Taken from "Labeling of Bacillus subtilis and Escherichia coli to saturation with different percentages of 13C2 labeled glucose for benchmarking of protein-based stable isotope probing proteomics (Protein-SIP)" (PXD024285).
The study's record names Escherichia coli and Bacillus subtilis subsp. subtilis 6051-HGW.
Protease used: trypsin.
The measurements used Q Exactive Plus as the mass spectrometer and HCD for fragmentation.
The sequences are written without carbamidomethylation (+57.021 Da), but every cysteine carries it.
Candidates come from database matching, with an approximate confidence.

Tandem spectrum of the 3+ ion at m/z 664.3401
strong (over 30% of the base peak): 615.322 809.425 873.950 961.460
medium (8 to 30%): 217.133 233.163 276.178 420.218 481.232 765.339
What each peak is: y4+ (420.22), y7+ (765.34), y9+ (961.46), y9++ (481.23), y16++ (809.43), y17++ (873.95), y18+++ (615.32), a2+ (217.13)
Ranking:
#1 FPETSGIGIKPVSEEGTSR | 90%
Theoretical neutral mass: 1990.0007 Da
Matched intensity: 93%
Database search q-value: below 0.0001
Measured neutral mass: 1989.998 Da
Stretches of unproven order: T4-K10, P11-V12, S13-E15, G16-R19